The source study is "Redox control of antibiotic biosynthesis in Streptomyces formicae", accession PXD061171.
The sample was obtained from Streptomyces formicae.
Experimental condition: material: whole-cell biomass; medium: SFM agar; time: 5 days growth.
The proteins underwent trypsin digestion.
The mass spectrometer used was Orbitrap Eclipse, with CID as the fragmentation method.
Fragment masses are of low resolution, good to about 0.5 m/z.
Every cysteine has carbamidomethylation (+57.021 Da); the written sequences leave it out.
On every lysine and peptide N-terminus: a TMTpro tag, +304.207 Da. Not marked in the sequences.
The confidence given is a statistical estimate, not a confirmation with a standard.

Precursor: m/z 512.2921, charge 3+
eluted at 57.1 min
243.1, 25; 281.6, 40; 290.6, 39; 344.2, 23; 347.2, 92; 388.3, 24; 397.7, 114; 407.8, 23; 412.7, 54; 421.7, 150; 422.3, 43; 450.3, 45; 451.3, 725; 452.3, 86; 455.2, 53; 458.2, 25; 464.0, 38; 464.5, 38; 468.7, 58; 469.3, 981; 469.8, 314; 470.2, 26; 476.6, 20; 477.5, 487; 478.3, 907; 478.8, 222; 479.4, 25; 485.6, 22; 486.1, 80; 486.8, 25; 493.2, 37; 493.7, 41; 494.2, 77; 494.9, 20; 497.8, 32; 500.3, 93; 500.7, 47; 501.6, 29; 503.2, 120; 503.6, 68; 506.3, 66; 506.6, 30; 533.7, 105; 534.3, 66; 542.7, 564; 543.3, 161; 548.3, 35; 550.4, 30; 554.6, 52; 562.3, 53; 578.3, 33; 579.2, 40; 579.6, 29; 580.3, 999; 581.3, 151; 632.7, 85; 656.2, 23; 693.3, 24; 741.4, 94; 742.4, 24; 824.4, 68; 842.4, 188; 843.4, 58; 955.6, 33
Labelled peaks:
  451.3 y1
  580.3 y2
  693.3 y3
  347.2 y3++
  397.7 y4++
  741.4 b4
  842.4 b5
  421.7 b5++
  955.6 b6
  478.3 b6++
  542.7 b7++
  562.3 y2-H2O
  469.3 b6-H2O++
  533.7 b7-H2O++
  452.3 y1 13C
  581.3 y2 13C
  742.4 b4 13C
  843.4 b5 13C
Proposed peptide: GSYETLEK
Posterior probability: 0.99
Other candidates: nothing close
Mods: only the fixed ones
Monoisotopic mass: 1533.8536 Da
Share of listed intensity explained: 64%
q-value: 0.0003
Protein match: Putative lipoprotein (KY5_4392c, A0A291QC87)
Protein positions: 174-181
Organism: Streptomyces formicae
Neutral mass: 1533.854 Da
Order not fixed by the main ion series: G1-E4